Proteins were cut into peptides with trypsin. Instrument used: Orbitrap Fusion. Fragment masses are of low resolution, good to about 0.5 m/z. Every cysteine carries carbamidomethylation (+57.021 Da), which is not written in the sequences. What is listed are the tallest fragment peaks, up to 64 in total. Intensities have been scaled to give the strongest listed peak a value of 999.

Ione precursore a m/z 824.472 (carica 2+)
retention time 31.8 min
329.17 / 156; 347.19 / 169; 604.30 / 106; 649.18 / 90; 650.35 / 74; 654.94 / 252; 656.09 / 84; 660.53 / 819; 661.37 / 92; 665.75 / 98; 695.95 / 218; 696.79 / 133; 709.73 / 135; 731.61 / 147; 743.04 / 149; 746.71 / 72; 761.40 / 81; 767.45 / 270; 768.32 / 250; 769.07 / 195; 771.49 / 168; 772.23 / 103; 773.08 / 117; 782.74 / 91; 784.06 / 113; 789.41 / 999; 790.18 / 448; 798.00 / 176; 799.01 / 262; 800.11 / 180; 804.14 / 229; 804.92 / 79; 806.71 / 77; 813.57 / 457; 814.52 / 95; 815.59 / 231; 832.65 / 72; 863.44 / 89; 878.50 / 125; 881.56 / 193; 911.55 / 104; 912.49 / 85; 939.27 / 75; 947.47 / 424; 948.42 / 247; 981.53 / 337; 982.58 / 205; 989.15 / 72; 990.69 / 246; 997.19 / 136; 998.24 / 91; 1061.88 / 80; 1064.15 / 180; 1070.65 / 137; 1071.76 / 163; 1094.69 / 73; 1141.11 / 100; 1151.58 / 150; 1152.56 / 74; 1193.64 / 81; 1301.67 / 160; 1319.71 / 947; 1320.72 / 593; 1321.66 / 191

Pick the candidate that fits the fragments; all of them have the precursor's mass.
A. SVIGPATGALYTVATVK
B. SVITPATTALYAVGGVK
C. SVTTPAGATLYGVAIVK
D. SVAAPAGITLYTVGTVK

Answer: D
Tally of matched b and y ions: 3 for A, 3 for B, 1 for C and 14 for D.

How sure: 99%
Peak annotations:
347.19: y3
604.30: y6
767.45: y7
981.53: y9
1094.69: y10
1151.58: y11
1319.71: y13
660.53: y13²⁺
695.95: y14²⁺
731.61: y15²⁺
329.17: b4
881.56: b10
1301.67: b14
863.44: b10-H2O or y8-NH3
815.59: precursor-H2O²⁺
982.58: y9 13C
1152.56: y11 13C
1320.72: y13 13C